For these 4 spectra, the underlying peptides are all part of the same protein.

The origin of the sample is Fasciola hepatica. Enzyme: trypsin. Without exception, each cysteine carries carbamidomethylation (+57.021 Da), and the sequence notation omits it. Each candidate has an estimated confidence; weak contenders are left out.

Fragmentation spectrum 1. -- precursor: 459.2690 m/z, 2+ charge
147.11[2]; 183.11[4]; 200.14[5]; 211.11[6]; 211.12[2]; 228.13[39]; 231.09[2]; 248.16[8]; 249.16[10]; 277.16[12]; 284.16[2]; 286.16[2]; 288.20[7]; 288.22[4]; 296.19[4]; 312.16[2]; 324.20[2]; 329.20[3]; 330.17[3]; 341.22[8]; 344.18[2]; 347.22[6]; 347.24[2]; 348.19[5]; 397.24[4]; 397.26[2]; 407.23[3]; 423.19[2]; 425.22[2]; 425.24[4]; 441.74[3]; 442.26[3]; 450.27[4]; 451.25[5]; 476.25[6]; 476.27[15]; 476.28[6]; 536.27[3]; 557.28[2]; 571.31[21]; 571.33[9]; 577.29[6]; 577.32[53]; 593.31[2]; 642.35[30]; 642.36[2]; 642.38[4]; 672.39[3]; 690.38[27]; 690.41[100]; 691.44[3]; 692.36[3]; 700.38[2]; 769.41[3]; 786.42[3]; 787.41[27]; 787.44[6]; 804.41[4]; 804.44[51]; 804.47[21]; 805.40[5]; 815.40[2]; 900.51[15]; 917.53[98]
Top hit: LNLTEVTK
Probability: 0.99
Next best: nothing close
Fragment annotation:
147.11: y1
200.14: a2
211.11: b2-NH3
228.13: b2
248.16: y2
312.16: int TEV-H2O
324.20: b3-NH3
330.17: int TEV
341.22: b3
344.18: int LTE
425.24: b4-NH3
450.27: prec-H2O++
476.27: y4
571.31: b5
577.32: y5
672.39: y6-H2O
690.41: y6
787.41: y7-NH3
804.44: y7
917.53: prec

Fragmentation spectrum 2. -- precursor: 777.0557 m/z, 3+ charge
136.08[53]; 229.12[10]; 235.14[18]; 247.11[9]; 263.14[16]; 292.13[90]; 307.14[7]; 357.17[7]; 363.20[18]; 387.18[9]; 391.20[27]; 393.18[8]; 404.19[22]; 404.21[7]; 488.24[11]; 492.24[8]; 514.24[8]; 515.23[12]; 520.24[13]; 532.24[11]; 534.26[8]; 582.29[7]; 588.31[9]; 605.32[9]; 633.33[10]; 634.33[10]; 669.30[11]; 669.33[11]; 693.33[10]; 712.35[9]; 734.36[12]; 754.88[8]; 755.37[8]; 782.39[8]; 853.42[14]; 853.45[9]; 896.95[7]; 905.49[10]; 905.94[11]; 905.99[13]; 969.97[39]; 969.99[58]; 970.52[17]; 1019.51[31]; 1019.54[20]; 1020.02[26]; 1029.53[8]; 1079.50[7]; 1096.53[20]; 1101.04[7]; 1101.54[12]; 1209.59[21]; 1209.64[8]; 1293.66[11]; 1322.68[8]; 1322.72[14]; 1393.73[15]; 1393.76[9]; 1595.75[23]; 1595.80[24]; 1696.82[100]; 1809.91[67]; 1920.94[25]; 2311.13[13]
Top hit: GAYVELTSDALLNEALHQPCK
Probability: 0.99
Next best: nothing close
Fragment annotation:
136.08: imm Y
229.12: int VE
235.14: int YV-CO
263.14: int YV
292.13: b3
307.14: y2
391.20: b4
404.19: y3
492.24: a5
515.23: y4-NH3
520.24: b5
605.32: y10++
633.33: b6
669.30: y5
754.88: y13++
782.39: y6
853.45: y7
896.95: y16-NH3++
969.99: y17++
1019.51: y18++
1079.50: y9-NH3
1096.53: y9
1101.04: y19++
1101.54: y19++ M+1
1209.59: y10
1322.68: y11
1393.73: y12
1595.80: y14
1696.82: y15
1809.91: y16
1920.94: y17-H2O

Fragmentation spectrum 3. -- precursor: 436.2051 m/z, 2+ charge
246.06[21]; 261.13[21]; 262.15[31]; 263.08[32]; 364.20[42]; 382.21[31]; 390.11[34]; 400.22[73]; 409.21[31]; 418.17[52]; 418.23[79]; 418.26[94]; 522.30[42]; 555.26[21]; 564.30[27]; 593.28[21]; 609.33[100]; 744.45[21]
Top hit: DM(ox)SLFSR
Probability: 0.90
Next best: nothing close
Fragment annotation:
262.15: y2
522.30: y4
609.33: y5

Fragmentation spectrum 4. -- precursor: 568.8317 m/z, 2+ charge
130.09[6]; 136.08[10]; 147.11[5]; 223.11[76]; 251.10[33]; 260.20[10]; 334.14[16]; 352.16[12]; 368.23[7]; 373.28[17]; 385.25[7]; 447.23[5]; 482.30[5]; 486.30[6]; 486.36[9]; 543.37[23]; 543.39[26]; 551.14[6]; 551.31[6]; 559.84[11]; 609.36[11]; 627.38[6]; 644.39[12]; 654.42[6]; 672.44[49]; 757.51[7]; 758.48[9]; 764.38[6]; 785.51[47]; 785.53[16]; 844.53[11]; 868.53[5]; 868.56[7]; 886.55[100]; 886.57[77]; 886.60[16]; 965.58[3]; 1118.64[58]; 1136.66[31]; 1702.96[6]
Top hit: SYTLEGLLLK
Probability: 0.99
Next best: nothing close
Fragment annotation:
136.08: imm Y
223.11: a2
251.10: b2
334.14: b3-H2O
373.28: y3
447.23: b4-H2O
486.36: y4
543.39: y5
654.42: y6-H2O
672.44: y6
764.38: b7
785.51: y7
868.56: y8-H2O
886.57: y8
1136.66: prec

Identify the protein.
ZZ-type domain-containing protein (D915_005077, A0A4E0RAG2).

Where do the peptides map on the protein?
LNLTEVTK (21-28), SYTLEGLLLK (29-38), GAYVELTSDALLNEALHQPCK (59-79), DMSLFSR (177-183).

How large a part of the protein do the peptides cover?
46 of its 216 residues (21%).